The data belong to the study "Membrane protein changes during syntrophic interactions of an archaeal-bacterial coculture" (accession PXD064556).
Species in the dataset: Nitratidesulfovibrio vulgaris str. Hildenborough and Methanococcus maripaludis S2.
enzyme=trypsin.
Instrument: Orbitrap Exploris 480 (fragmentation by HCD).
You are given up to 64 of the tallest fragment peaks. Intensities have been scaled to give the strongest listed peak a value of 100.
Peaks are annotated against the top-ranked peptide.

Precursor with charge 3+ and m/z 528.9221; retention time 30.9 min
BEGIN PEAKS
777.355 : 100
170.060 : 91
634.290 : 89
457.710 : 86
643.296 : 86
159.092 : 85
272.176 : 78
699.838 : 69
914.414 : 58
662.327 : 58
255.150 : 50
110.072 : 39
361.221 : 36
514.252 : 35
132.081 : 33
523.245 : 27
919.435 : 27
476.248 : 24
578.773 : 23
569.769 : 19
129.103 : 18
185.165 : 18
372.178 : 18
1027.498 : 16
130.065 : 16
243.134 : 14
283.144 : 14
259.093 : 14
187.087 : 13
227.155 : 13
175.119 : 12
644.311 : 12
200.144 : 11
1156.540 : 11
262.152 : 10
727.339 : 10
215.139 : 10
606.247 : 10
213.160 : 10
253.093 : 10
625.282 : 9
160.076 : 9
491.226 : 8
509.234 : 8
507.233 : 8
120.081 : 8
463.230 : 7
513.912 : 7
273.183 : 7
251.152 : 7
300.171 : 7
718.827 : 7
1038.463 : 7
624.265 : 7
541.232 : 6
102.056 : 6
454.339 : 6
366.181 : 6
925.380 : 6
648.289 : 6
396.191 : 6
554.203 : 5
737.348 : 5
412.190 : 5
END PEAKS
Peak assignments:
175.12 y1 +R
262.15 y2 +S
361.22 y3 +V
476.25 y4 +D
662.33 y5 +W
777.36 y6 +D
914.41 y7 +H
457.71 y7^2
1027.50 y8 +L
514.25 y8^2
1156.54 y9 +E
578.77 y9^2
643.30 y10^2 +E
699.84 y11^2 +I
300.17 b2 +WI
644.31 y5-H2O
569.77 y9-H2O^2
634.29 y10-H2O^2
272.18 a2
523.25 parent-NH3^3
215.14 IE-CO internal
243.13 IE internal
251.15 LH internal
253.09 HD internal
259.09 EE internal
366.18 LHD internal
372.18 IEE internal
509.23 EELH internal
554.20 HDWD internal
102.06 Imm-E
110.07 Imm-H
159.09 Imm-W
Proposed sequence: WIEELHDWDVSR (0.99)
PTMs: none | Chemical formula: C72H101N19O22 | Explained intensity: 70% | Cleavages seen: 11 of 11 | Source protein: Methionine--tRNA ligase (metG, Q6M0E5) | Location: 218-229 | Precursor neutral mass: 1583.744 Da | Residues whose order the peaks leave open: none